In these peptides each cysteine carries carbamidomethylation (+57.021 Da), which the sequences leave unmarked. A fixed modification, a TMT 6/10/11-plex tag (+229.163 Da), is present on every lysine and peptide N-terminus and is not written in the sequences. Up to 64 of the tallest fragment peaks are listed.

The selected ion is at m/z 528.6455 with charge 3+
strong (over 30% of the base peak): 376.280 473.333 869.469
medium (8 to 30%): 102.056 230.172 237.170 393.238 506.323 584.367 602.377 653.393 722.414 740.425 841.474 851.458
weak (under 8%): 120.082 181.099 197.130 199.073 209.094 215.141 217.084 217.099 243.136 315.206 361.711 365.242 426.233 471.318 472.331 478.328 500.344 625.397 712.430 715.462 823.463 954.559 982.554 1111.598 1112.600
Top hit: YLFSEIEPK
Confidence in the match: 0.99
Other candidates: -
Molecular formula: C70[13C]8H120N12[15N]2O20
Theoretical neutral mass: 1582.9012 Da
Share of listed intensity explained: 95%
Backbone bonds with an ion: 8 of 8
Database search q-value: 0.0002
From protein: Leucine--tRNA ligase (leuS, B8FUR3)
Species: Desulfitobacterium hafniense
Observed mass: 1582.915 Da
Fragment ions:
imm E	102.056
imm F	120.082
int SE-H2O	199.073
int EI-CO	215.141
int SE	217.084
cleaved tag	230.172
y2²⁺	237.170
int EI	243.136
a1	365.242
y1	376.280
b1	393.238
y2	473.333
a2	478.328
b2	506.323
y3-H2O	584.367
y3	602.377
a3	625.397
b3	653.393
a4	712.430
y4	715.462
b4-H2O	722.414
b4	740.425
a5	841.474
b5-H2O	851.458
b5	869.469
a6	954.559
b6	982.554
b7	1111.598
b7+i	1112.600

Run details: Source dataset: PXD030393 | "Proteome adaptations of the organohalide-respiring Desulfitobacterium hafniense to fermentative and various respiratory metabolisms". Derived from Desulfitobacterium hafniense DCB-2. Experimental condition: strain: DCB-2; material: cells; extract: OFF-Gel peptide fraction; fraction: 02. Digestion: trypsin. How were the spectra acquired? On Orbitrap Fusion Lumos, using HCD.